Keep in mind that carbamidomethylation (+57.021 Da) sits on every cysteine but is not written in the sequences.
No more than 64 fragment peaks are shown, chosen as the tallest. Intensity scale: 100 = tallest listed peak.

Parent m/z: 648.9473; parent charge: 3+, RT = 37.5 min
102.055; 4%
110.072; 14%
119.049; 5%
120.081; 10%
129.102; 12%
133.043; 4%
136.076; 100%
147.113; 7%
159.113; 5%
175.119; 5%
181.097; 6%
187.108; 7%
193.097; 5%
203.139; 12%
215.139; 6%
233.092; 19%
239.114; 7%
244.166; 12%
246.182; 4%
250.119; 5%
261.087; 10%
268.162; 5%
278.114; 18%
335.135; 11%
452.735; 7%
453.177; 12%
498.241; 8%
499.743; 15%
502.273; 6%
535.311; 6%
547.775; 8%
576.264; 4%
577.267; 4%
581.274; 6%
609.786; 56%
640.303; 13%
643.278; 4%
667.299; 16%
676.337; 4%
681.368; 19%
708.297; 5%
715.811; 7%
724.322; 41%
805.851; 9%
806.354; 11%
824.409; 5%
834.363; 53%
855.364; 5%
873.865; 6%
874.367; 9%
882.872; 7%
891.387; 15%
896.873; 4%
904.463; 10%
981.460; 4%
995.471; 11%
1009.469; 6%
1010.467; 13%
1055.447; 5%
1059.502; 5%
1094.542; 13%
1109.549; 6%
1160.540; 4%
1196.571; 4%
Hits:
1. YNGYNDGYGFGSDRFGR: 0.99
Modified residues: none | Calculated monoisotopic mass: 1943.8187 Da | Precursor error: +0.7 ppm | Matched intensity: 56% | Cleavages seen: 10 of 16 | Protein: Heterogeneous nuclear ribonucleoprotein H (HNRNPH1, P31943) | Location: 246-262 | Taxon: Homo sapiens
What each peak is:
120.081  Imm-F
136.076  Imm-Y
175.119  y1
250.119  a2
261.087  b2-NH3
268.162  y4 2+
278.114  b2
335.135  b3
499.743  y9 2+
535.311  y4
581.274  y10 2+
609.786  y11 2+
643.278  p-NH3 3+
667.299  y12 2+
715.811  y13-NH3 2+
724.322  y13 2+
805.851  y14 2+
806.354  y14 2+ isotope
834.363  y15 2+
882.872  y16-NH3 2+
891.387  y16 2+
981.460  y9-NH3

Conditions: The sample was prepared from Homo sapiens. Sample details: strain: HEK293T; medium: DMEM with 10% fetal calf serum and 2 mM glutamine; method: Q Exactive, HCD, label-free. Fragmentation = HCD.